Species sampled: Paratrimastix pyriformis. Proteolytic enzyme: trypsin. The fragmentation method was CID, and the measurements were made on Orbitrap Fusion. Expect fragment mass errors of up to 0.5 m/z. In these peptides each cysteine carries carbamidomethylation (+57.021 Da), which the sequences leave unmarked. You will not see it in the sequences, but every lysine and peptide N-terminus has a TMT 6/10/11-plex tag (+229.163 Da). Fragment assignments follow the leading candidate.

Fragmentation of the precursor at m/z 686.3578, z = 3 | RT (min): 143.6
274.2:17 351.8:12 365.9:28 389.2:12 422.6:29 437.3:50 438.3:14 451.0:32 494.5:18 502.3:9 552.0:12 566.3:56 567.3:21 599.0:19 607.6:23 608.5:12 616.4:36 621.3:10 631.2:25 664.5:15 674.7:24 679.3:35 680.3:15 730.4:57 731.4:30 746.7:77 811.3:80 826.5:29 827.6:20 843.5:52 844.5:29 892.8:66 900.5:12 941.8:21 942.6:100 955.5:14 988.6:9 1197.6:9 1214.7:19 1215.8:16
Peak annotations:
811.3	b12^2+
746.7	b11^2+
892.8	b13^2+
730.4	b4
566.3	y4
843.5	b5
437.3	y3
616.4	b9^2+
679.3	y5
451.0	b6^2+
731.4	b4 iso1
826.5	y6
844.5	b5 iso1
365.9	b4^2+
631.2	b3
607.6	b9-18^2+ or y10^2+
941.8	b14^2+
567.3	y4 iso1
827.6	y6 iso1
1214.7	y10
494.5	b7^2+
274.2	y2
1215.8	y10 iso1
680.3	y5 iso1
664.5	y11^2+
955.5	y7
438.3	y3 iso1
900.5	b6
552.0	b8^2+
First choice: ICQVLGSDEFLEYVR - 99%
Modifications: only the fixed ones
Formula: C89[13C]4H146N21[15N]O28S
Backbone bonds with an ion: 12 of 14
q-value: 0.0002
Protein: non-specific serine/threonine protein kinase (PAPYR_4333, A0ABQ8UPF8)
Taxon: Paratrimastix pyriformis
Measured neutral mass: 2056.052 Da
Stretches of unproven order: I1-Q3